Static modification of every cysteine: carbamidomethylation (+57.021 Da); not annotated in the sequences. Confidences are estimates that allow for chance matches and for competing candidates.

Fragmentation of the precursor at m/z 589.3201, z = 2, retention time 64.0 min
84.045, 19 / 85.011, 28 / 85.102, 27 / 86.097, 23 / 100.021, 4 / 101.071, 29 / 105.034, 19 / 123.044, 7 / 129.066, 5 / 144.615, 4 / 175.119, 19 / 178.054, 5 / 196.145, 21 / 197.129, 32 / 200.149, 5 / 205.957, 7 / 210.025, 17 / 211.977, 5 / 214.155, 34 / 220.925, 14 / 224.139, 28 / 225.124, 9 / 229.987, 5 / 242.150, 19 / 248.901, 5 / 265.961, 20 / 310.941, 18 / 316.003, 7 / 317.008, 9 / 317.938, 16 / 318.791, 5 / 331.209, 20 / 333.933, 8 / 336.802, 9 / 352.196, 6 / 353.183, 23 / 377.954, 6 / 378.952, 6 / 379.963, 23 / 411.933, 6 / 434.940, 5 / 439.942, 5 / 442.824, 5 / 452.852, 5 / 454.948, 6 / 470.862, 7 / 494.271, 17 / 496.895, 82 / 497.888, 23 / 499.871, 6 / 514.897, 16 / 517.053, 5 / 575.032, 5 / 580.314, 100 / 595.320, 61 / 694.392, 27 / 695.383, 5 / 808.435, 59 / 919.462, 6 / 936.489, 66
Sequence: QLQNVTYGVR (prob. 0.99)
PTMs: none; Mass error: +0.4 ppm; Explained intensity: 52%; Backbone bonds with an ion: 7 of 9; Precursor neutral mass: 1176.626 Da
Fragment ions:
84.045  Q-NH3 immonium
86.097  L/I immonium
101.071  a1
175.119  y1
214.155  a2
224.139  b2-H2O
225.124  b2-NH3
242.150  b2
331.209  y3
352.196  b3-H2O
353.183  b3-NH3
494.271  y4
580.314  p-H2O^2
595.320  y5
694.392  y6
808.435  y7
919.462  y8-NH3
936.489  y8

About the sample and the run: The study's record names Leishmania tarentolae and Trypanosoma cruzi strain CL Brener. The study determines the cryo-EM structure of the 43S pre-initiation complex from Trypanosoma cruzi and compares features with mammals. Mass spectrometry identified the protein composition of purified initiation complexes, including a kinetoplastid-specific DDX60-like helicase. Cleavage enzyme: trypsin. Recorded on Q Exactive.